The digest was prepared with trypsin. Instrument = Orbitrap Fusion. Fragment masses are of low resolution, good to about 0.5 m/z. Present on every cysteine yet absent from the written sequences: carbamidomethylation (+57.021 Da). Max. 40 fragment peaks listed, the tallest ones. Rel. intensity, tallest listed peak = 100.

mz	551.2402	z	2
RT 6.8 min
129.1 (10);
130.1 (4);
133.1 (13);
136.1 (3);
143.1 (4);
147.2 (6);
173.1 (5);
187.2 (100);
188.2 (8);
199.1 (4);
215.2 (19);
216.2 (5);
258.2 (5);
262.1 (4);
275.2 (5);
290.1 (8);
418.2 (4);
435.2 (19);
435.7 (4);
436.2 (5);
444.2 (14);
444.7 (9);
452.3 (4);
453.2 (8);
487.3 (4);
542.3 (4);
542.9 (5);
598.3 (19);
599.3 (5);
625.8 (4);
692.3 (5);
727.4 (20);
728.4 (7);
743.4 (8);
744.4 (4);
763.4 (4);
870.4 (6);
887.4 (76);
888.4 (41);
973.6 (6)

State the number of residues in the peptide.
It contains 8 residues.

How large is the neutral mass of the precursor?
1100.466 Da, where the mass equals 2 times (m/z − 1.00728).

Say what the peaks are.
147.2 is y1; 275.2 is y2; 435.2 is y3; 598.3 is y4; 727.4 is y5; 887.4 is y6; 444.2 is y6^2; 215.2 is b2; 129.1 is y1-H2O; 258.2 is y2-NH3; 418.2 is y3-NH3; 870.4 is y6-NH3; 487.3 is b4-NH3; 187.2 is a2; 542.3 is precursor-H2O^2; 136.1 is immonium Y; 599.3 is y4+i; 728.4 is y5+i; 888.4 is y6+i

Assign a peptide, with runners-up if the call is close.
TLCEYCQK
Assignment confidence: very high, 99%

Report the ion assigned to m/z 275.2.
The peak at m/z 275.2 comes from y2, that is, the last 2 residues (QK), charge 1+.

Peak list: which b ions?
b2.

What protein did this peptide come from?
Uncharacterized protein (Nmar_1599, A9A617), residues 108 to 115.